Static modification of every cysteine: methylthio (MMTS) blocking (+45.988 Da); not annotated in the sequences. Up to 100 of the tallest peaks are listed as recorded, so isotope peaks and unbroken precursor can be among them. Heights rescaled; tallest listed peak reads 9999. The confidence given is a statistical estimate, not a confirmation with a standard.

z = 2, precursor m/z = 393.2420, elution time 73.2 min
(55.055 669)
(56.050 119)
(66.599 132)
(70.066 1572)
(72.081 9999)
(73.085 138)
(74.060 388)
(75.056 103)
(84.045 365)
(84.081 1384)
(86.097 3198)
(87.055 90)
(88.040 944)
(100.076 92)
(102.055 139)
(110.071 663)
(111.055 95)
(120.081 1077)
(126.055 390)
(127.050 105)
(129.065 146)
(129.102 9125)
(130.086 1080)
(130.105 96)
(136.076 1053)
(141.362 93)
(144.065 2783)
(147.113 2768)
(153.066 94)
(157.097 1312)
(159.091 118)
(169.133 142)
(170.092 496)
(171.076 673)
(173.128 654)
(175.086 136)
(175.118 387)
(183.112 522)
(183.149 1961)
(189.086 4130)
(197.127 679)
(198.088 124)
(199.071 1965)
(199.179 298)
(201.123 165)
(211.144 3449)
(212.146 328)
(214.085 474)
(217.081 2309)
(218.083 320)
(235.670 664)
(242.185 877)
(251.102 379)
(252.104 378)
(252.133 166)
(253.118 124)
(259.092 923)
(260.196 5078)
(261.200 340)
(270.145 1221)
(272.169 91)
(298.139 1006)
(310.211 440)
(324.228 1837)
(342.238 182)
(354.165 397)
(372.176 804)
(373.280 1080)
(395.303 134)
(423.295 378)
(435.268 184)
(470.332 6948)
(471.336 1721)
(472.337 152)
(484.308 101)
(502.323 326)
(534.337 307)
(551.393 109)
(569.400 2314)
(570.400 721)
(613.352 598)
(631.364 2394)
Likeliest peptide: DTVPILK [99%]
Precursor error: -0.0 ppm | Intensity explained: 77% | Cleavages seen: 5 of 6 | Protein match: Tryptophan synthase (TRP5, P00931) | Protein positions: 33-39 | Observed mass: 784.469 Da | Stretches of unproven order: D1-T2
Peak annotations: 70.066 -> immonium P | 72.081 -> immonium V | 73.085 -> immonium V isotope | 74.060 -> immonium T | 84.081 -> immonium K-NH3 | 86.097 -> immonium L/I | 88.040 -> a1 | 129.102 -> y1-H2O | 130.086 -> y1-NH3 | 130.105 -> y1-H2O isotope | 147.113 -> y1 | 169.133 -> int VP-CO | 173.128 -> int TV-CO | 183.112 -> int TV-H2O | 183.149 -> int PI-CO | 189.086 -> a2 | 197.127 -> int VP | 199.071 -> b2-H2O | 201.123 -> int TV | 211.144 -> int PI | 212.146 -> int PI isotope | 217.081 -> b2 | 218.083 -> b2 isotope | 235.670 -> y4++ | 242.185 -> y2-H2O | 260.196 -> y2 | 261.200 -> y2 isotope | 298.139 -> b3-H2O | 310.211 -> int VPI | 324.228 -> int PIL | 373.280 -> y3 | 423.295 -> int VPIL | 470.332 -> y4 | 471.336 -> y4 isotope | 472.337 -> y4 2nd isotope | 569.400 -> y5 | 570.400 -> y5 isotope

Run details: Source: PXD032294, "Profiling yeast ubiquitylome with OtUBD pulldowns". The sample analysed here came from Saccharomyces cerevisiae. Yeast grown in YPD to mid-log phase and lysed by cryogrinding with NEM. Lysate was native or urea-denatured, then pulled down with OtUBD or control resin and eluted with glycine pH 2.5. Proteins were MMTS-alkylated, trypsin-digested and analysed by LC-MS/MS on a Q Exactive. Conditions of this sample: material: whole cell lysate, affinity pulldown eluate; medium: YPD; time: mid-exponential phase. Protease: trypsin. Mass spectrometer used: Q Exactive.